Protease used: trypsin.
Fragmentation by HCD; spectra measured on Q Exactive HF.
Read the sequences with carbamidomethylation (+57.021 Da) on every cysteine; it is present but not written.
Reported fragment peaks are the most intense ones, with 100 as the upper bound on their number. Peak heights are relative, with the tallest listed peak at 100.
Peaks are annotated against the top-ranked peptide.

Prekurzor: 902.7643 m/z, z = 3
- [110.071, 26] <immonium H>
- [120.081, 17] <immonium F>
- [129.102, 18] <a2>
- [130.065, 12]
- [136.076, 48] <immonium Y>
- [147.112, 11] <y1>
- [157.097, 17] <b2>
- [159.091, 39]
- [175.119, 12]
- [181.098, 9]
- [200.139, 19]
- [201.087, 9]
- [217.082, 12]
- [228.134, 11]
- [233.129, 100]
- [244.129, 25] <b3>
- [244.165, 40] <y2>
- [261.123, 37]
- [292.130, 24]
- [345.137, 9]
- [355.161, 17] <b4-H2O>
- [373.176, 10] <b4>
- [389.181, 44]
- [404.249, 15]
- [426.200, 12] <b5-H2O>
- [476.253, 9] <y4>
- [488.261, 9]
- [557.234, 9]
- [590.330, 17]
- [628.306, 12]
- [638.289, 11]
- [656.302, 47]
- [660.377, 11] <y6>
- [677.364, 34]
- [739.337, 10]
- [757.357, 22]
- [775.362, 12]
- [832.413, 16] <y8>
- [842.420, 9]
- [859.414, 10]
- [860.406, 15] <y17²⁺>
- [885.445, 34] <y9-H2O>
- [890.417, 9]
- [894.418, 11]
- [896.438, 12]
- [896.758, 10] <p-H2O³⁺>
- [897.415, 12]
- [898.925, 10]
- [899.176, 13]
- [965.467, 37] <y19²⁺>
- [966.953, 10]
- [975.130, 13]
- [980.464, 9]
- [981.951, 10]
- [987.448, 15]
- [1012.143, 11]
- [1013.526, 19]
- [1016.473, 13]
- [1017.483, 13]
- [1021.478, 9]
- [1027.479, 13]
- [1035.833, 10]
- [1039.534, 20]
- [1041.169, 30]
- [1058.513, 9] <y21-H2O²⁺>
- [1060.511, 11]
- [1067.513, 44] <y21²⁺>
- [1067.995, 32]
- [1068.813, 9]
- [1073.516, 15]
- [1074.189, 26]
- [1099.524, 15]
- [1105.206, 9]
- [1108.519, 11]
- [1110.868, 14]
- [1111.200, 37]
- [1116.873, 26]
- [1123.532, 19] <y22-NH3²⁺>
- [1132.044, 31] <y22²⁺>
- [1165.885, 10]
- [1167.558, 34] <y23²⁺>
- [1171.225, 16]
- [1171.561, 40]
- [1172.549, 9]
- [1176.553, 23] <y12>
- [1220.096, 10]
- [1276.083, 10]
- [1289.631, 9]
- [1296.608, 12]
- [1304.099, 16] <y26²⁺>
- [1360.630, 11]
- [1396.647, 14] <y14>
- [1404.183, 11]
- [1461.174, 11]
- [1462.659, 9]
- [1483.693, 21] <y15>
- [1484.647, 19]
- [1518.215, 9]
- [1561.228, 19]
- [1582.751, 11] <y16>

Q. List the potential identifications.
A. {"VGSEAEGFPLHVSGYTGDAGDALTMPK": "99%"}

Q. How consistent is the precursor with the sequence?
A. The theoretical m/z is 902.7620, which gives an error of +2.5 ppm.

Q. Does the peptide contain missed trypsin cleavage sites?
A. There are none.